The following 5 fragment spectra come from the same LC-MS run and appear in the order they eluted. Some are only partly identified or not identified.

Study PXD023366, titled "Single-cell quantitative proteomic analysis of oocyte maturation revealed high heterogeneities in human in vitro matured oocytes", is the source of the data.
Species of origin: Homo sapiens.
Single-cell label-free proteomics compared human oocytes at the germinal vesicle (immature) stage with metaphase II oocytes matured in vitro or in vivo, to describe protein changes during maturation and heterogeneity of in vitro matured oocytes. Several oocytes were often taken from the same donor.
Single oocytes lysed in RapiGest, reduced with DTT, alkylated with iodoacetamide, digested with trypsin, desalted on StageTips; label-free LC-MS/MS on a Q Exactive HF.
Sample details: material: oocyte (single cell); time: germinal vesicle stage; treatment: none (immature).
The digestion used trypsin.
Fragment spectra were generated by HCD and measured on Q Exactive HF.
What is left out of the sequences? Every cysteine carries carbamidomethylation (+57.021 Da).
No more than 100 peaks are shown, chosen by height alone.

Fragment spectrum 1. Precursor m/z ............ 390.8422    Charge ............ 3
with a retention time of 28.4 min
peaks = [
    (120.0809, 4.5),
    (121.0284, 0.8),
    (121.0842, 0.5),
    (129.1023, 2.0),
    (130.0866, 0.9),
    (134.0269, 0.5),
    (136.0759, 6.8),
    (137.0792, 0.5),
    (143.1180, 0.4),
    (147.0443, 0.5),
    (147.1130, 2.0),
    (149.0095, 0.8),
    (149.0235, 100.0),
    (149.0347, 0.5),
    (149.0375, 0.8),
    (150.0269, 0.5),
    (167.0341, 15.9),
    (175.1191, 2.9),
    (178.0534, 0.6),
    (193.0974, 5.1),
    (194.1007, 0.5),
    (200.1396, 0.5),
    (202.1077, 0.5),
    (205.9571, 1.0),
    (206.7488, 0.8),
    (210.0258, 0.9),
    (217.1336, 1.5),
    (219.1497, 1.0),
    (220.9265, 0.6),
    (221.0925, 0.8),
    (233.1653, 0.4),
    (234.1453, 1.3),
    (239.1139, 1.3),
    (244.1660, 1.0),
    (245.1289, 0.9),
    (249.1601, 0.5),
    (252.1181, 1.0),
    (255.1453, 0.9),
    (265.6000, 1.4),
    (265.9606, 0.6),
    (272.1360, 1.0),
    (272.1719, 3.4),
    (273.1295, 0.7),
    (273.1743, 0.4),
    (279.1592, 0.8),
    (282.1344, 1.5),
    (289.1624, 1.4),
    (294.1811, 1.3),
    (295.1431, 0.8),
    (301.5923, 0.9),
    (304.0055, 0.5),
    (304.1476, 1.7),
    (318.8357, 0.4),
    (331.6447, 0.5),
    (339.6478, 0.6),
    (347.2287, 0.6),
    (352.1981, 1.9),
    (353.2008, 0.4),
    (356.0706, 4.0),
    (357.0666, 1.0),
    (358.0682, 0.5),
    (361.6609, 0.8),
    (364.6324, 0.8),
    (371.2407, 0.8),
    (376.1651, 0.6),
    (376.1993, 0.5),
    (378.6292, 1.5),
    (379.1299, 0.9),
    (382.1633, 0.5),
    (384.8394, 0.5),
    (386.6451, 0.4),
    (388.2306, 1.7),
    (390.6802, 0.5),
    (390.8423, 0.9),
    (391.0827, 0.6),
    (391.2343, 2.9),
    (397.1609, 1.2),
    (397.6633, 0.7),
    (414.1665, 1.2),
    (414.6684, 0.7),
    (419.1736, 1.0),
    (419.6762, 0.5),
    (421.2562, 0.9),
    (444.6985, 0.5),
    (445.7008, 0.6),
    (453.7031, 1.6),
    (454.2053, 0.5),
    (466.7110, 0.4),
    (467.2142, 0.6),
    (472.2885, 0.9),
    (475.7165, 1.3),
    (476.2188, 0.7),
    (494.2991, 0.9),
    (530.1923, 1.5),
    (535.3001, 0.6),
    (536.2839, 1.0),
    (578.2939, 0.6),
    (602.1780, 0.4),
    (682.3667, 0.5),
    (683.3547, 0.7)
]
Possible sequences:
#1 GYLDDPTVPR and a calcium ion in place of two protons (+37.947 Da), position not fixed by the fragments (outside chance, 30%)
Fragment matches:
y(1): 175.12
y(2): 272.17
y(3): 371.24
y(4): 472.29
y(6)++: 361.66
y(7)++: 419.17
y(8)++: 475.72
b(2): 221.09
b(5): 602.18
y(2)-NH3: 255.15
y(8)-H2O++: 466.71
a(2): 193.10
precursor-H2O+++: 384.84
precursor+++: 390.84
Y immonium: 136.08
Y immonium M+1: 137.08
a(2) M+1: 194.10
y(2) M+1: 273.17
y(7)++ M+1: 419.68
y(8)++ M+1: 476.22

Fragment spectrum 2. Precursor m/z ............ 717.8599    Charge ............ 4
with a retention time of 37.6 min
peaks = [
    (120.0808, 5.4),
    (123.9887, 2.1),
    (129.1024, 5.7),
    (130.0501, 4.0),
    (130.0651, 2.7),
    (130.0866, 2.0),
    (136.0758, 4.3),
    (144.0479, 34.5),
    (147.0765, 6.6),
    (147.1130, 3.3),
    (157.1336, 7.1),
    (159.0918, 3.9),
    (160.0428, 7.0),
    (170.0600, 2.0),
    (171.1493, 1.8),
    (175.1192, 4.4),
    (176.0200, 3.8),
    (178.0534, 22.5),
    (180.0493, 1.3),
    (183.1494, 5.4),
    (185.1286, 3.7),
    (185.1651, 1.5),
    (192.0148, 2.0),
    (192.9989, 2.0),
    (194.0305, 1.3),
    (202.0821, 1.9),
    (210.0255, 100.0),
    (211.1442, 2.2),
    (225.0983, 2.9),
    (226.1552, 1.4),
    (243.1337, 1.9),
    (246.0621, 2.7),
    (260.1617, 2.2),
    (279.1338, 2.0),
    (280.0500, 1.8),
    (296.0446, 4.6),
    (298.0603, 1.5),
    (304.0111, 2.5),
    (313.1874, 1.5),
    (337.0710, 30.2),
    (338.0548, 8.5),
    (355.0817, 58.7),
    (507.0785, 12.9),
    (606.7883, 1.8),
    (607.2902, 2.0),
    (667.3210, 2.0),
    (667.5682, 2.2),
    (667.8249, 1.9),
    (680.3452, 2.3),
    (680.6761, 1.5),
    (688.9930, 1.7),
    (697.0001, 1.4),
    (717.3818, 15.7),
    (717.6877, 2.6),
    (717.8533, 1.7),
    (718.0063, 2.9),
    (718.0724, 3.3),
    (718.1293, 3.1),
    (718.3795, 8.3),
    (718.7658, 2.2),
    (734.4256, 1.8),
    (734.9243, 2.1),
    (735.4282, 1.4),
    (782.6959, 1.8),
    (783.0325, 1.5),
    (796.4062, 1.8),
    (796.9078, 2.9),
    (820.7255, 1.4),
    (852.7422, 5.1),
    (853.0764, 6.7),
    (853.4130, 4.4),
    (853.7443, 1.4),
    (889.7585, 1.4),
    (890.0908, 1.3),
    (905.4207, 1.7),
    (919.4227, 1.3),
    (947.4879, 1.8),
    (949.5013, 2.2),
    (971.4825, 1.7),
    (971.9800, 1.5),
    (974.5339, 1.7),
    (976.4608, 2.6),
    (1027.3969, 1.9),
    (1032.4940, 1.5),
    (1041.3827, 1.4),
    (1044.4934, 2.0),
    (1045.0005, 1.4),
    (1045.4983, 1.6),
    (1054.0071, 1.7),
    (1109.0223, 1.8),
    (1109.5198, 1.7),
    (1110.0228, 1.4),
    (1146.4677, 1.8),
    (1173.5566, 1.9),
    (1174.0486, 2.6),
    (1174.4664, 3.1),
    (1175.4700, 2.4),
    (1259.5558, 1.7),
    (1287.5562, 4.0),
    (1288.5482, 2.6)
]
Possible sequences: no peptide assigned

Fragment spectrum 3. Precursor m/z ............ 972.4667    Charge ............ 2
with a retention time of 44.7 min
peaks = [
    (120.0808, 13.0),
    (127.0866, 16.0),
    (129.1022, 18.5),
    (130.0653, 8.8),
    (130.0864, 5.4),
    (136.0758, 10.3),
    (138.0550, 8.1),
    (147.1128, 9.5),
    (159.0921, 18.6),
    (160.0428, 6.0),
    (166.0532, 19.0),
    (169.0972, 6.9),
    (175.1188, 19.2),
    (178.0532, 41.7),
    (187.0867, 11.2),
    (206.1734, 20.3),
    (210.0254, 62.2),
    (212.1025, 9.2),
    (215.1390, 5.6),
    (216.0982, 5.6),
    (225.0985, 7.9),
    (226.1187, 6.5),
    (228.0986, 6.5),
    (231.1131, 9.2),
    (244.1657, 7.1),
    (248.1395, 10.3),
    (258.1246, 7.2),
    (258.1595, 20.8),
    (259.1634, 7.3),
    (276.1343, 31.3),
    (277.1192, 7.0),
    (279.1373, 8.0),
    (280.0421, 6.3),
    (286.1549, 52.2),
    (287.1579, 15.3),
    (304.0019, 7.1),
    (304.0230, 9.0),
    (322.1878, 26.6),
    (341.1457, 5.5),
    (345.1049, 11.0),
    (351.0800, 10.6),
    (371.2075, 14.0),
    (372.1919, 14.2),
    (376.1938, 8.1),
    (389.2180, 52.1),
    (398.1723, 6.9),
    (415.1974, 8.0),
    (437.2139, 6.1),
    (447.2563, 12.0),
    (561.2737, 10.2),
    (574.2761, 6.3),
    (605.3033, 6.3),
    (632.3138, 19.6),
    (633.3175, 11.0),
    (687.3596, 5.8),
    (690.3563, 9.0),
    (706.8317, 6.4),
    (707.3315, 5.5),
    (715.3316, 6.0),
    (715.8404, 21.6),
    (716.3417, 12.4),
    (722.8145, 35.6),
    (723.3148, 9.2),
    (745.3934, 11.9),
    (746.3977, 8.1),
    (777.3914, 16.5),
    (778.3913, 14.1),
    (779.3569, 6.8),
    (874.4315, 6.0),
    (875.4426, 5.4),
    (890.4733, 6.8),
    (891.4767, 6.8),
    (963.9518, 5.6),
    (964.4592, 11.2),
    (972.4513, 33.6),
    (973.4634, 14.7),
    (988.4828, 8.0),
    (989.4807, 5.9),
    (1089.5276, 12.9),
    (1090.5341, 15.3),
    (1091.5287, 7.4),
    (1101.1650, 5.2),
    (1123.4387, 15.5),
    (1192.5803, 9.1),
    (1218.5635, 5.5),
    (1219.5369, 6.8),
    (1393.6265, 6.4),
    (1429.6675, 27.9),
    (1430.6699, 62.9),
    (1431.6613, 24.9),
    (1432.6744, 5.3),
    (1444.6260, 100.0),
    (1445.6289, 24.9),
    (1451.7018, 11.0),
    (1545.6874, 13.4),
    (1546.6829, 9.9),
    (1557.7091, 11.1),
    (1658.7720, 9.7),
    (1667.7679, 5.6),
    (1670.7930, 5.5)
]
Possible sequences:
#1 VWLDPN[+0.9840]ETNEIANANSR (favoured, 70%)
#2 VWLDPNETNEIANANSR via the M+1 peak (outside chance, 25%)
Deamidation and a 13C precursor both add about 1 Da.
Taxon: Homo sapiens
Fragment matches, assuming the first:
y(1): 175.12
y(3): 376.19
y(5): 561.27
y(6): 632.31
y(7): 745.39
y(8): 874.43
y(9): 988.48
y(10): 1089.53
y(11): 1218.56
y(13): 1430.67
y(13)++: 715.84
y(14): 1545.69
y(15): 1658.77
b(2): 286.15
y(13)-H2O++: 706.83
a(2): 258.16
precursor-NH3++: 963.95
precursor++: 972.45
int(WLD): 415.20
W immonium: 159.09
a(2) M+1: 259.16
b(2) M+1: 287.16
y(6) M+1: 633.32
y(13)-H2O++ M+1: 707.33
y(13)++ M+1: 716.34
y(7) M+1: 746.40
y(8) M+1: 875.44
precursor-NH3++ M+1: 964.46
y(9) M+1: 989.48
y(10) M+1: 1090.53
y(10) M+2: 1091.53
y(13) M+1: 1431.66
y(13) M+2: 1432.67
y(14) M+1: 1546.68

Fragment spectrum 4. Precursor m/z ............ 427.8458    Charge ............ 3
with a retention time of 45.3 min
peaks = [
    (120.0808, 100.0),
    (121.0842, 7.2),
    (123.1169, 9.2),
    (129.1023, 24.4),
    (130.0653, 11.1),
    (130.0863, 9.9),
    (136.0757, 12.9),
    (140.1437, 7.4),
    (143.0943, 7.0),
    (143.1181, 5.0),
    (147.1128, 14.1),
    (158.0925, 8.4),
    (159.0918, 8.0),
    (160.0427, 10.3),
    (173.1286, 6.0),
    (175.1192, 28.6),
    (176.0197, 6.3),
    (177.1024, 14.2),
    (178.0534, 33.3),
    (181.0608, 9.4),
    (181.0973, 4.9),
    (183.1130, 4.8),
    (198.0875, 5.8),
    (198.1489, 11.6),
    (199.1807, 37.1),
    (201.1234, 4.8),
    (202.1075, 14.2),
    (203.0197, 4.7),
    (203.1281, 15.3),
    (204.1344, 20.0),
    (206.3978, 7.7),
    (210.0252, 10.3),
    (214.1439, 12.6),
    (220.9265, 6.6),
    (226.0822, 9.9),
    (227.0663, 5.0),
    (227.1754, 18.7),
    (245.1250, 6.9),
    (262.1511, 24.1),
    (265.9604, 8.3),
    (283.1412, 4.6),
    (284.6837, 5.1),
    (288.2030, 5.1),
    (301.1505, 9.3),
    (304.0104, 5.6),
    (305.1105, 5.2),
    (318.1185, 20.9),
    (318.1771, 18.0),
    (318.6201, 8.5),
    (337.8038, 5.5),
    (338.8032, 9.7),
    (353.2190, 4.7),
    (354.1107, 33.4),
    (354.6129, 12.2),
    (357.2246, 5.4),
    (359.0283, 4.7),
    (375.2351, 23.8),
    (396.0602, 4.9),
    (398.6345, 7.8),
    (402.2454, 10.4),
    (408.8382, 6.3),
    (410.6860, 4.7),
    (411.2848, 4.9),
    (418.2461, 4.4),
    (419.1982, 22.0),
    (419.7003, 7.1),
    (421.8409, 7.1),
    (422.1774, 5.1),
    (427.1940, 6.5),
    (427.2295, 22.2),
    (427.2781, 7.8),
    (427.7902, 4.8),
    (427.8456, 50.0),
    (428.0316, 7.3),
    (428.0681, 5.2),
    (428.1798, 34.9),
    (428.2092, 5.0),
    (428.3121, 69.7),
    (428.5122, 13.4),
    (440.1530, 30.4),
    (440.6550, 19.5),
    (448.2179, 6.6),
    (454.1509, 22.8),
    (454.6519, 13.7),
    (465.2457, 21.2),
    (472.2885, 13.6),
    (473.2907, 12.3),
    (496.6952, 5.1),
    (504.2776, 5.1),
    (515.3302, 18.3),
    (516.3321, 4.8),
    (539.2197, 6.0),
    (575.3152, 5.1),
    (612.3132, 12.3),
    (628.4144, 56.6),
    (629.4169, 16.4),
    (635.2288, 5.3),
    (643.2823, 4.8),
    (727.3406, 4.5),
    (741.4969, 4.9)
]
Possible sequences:
#1 GFWYDAEISR with a calcium ion in place of two protons (+37.947 Da) (unlocalised) (favoured, 75%)
Fragment matches:
y(1): 175.12
y(2): 262.15
y(3): 375.24
y(4): 504.28
y(5): 575.32
y(8)++: 539.22
y(9)+++: 408.84
y(1)-NH3: 158.09
y(2)-NH3: 245.13
y(3)-H2O: 357.22
a(2): 177.10
precursor-H2O+++: 421.84
precursor+++: 427.85
F immonium: 120.08
Y immonium: 136.08
W immonium: 159.09
F immonium M+1: 121.08
precursor-H2O+++ M+1: 422.18
precursor+++ M+1: 428.18
precursor+++ M+2: 428.51

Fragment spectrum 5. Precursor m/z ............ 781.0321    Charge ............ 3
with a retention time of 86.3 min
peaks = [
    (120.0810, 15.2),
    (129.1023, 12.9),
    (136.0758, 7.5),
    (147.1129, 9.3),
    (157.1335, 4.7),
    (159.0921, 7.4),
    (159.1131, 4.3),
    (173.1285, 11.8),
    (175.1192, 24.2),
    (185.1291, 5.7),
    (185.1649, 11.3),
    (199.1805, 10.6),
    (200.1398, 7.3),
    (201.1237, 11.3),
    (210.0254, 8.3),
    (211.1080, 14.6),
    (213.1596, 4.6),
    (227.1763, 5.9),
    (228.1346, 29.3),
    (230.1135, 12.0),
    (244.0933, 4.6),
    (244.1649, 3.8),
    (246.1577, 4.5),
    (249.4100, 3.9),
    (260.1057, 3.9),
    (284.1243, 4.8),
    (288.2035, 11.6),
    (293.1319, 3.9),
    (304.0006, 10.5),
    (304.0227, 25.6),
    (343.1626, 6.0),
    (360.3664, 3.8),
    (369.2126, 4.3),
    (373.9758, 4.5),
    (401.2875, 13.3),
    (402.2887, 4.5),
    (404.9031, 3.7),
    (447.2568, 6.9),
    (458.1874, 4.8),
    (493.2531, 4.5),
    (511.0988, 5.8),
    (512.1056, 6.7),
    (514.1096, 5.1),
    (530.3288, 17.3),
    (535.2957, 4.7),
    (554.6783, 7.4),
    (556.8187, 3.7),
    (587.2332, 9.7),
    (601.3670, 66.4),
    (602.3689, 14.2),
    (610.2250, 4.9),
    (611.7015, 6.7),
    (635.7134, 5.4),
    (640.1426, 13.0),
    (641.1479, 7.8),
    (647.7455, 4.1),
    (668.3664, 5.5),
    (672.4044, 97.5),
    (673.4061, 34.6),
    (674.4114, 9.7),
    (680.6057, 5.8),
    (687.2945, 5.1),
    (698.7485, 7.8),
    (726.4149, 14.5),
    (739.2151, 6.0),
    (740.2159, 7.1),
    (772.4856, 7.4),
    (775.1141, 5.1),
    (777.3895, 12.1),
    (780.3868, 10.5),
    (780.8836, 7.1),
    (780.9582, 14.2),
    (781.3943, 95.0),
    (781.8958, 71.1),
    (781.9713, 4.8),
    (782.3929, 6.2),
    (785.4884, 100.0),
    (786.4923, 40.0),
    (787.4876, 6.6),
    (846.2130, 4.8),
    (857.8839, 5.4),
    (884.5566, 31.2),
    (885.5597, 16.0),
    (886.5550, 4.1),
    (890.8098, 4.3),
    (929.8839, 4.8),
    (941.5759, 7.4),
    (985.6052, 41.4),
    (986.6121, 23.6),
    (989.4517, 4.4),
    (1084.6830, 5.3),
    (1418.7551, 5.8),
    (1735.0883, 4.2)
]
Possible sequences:
#1 VQDDEVGDGTTSVTVLAAELLR, carrying an iron(III) ion in place of three protons (+52.911 Da) at an undetermined site (probable, 90%)
Taxon: Homo sapiens
Fragment matches:
y(1): 175.12
y(2): 288.20
y(3): 401.29
y(4): 530.33
y(5): 601.37
y(6): 672.40
y(7): 785.49
y(8): 884.56
y(9): 985.61
y(10): 1084.68
b(2): 228.13
b(3): 343.16
b(4): 511.10
b(5): 640.14
b(6): 739.22
b(2)-NH3: 211.11
a(2): 200.14
int(LA-CO): 157.13
int(VT-CO): 173.13
int(LA): 185.13
int(VL-CO): 185.16
int(LL-CO): 199.18
int(VT): 201.12
int(VL): 213.16
int(LL): 227.18
int(QD): 244.09
y(3) M+1: 402.29
y(5) M+1: 602.37
b(5) M+1: 641.15
y(6) M+1: 673.41
y(6) M+2: 674.41
y(7) M+1: 786.49
y(8) M+1: 885.56
y(8) M+2: 886.56
y(9) M+1: 986.61